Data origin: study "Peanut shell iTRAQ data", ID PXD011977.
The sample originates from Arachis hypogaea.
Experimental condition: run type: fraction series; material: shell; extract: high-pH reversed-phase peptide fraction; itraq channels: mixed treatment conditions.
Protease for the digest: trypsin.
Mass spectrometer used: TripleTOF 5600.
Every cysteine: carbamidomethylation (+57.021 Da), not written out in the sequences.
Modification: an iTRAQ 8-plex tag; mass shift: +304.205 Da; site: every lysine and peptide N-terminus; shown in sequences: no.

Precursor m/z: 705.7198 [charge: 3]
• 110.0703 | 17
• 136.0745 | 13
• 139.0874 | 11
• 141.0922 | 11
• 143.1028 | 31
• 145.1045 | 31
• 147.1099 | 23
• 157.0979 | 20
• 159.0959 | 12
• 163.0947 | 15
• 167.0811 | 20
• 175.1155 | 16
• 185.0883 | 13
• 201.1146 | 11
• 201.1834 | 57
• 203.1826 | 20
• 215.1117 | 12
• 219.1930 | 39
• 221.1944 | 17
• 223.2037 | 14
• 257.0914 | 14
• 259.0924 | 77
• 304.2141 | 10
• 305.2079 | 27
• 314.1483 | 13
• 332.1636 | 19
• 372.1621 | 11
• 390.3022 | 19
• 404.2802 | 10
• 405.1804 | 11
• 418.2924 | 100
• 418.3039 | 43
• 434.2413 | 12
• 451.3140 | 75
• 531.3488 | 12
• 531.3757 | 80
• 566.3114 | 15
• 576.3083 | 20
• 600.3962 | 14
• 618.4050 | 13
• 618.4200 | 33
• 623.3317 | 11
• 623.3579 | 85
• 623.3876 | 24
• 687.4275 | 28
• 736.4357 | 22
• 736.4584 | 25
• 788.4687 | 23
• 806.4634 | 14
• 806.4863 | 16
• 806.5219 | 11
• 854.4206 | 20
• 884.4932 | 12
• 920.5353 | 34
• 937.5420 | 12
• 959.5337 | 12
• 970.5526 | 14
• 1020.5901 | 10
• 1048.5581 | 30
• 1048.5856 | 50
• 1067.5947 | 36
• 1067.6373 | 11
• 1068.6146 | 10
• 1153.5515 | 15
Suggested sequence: LLSSTNQPSFLGDK (secure)
Modifications: only the fixed ones; Monoisotopic mass: 2114.1833 Da; Precursor error: -21.6 ppm; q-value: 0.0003; Source protein: ATP-dependent 6-phosphofructokinase (PFK, A0A445D399); Position in protein: 494-507; Taxon: Arachis hypogaea; Neutral mass: 2114.138 Da; Order not shown by the fragments: S4-T5, S9-F10, G12-D13
Fragment annotation: 305.2079 (tag ion); 390.3022 (a1); 418.2924 (b1); 451.3140 (y1); 531.3757 (b2); 600.3962 (b3-H2O); 618.4050 (b3); 623.3579 (y3); 687.4275 (b4-H2O); 736.4357 (y4); 788.4687 (b5-H2O); 806.4863 (b5); 920.5353 (b6); 970.5526 (y6); 1020.5901 (a7); 1048.5856 (b7); 1067.5947 (y7)